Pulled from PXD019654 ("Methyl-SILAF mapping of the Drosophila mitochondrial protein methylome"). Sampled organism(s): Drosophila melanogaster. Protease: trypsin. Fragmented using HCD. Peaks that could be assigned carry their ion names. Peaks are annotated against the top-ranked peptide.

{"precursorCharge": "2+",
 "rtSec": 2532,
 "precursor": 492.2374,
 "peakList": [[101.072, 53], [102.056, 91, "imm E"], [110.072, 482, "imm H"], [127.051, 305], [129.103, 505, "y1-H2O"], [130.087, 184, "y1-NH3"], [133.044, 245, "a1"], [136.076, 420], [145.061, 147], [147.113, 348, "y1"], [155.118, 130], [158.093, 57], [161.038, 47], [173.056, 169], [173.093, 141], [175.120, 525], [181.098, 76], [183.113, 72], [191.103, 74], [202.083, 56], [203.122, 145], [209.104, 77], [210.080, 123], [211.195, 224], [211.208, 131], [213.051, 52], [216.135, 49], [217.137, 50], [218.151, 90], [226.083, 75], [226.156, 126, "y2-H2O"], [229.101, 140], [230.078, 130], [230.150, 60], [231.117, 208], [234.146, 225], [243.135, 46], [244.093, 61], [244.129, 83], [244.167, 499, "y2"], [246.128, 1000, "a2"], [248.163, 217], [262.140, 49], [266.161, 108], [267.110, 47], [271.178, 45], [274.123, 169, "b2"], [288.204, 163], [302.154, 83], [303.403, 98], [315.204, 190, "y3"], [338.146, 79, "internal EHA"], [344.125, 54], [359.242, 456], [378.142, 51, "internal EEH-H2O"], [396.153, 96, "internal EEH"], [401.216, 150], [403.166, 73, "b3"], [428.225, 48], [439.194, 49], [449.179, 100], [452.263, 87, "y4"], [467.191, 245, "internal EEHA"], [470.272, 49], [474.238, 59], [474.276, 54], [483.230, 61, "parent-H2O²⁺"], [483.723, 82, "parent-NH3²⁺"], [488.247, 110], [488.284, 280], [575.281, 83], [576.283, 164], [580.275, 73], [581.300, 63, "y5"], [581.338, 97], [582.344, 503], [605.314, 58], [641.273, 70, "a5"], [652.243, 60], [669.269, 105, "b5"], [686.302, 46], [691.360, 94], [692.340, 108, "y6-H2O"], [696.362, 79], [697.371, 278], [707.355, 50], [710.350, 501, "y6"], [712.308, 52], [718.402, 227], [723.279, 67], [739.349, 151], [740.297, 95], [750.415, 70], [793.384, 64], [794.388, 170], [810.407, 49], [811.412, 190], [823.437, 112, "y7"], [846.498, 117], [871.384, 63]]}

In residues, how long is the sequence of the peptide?
Its length is 8 residues.

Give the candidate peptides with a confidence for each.
C[Carbamidomethyl]LEEHAPK (confidence 0.99)

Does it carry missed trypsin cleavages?
No missed sites.

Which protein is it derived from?
GH09380p1 (Dmel\CG42376, B7Z107), residues 22 to 29.